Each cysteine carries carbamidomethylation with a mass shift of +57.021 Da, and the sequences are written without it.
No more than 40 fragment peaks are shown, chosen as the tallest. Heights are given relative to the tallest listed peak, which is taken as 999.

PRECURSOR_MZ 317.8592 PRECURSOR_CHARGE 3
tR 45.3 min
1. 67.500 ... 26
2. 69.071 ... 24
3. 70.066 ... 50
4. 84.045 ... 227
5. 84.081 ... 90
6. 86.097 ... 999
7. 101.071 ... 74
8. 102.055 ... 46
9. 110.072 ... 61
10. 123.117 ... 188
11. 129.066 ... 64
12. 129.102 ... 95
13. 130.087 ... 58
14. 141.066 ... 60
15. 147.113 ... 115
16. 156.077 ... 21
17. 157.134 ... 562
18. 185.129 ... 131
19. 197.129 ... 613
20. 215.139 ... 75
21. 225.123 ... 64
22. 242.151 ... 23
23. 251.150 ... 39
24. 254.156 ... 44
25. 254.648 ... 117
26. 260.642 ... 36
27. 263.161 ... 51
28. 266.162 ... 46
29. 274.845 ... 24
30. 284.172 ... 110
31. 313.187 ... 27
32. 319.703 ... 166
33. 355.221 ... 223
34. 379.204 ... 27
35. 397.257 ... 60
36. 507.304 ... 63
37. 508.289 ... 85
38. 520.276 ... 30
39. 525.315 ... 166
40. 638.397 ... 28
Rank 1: ELAIQIHK, near certain
Theoretical neutral mass: 950.5549 Da; Order taken from the database: none
Peak identities: 84.045 is immonium E-H2O, 84.081 is immonium K-NH3, 86.097 is immonium L/I, 101.071 is immonium Q, 102.055 is a(1), 110.072 is immonium H, 129.102 is y(1)-H2O, 130.087 is y(1)-NH3, 147.113 is y(1), 157.134 is internal-LA-CO, 185.129 is internal-LA, 215.139 is a(2), 225.123 is b(2)-H2O, 242.151 is internal-IQ, 251.150 is internal-IH, 254.648 is y(4)-NH3++, 263.161 is y(4)++, 266.162 is y(2)-H2O, 274.845 is y(7)+++, 284.172 is y(2), 313.187 is internal-AIQ, 319.703 is y(5)++, 355.221 is y(6)++, 397.257 is y(3), 507.304 is y(4)-H2O, 508.289 is y(4)-NH3, 525.315 is y(4), 638.397 is y(5)

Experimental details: The study's record names Caenorhabditis briggsae and Pristionchus pacificus. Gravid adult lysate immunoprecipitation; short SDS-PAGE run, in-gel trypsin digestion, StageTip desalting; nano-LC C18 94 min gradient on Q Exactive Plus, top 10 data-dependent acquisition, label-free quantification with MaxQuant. Sample details: material: whole animals (gravid adults); genotype: wild type; treatment: IgG control (rabbit IgG); time: adult; extract: immunoprecipitation. Peptides were generated by digestion with trypsin. Instrument and fragmentation method: Q Exactive Plus, HCD.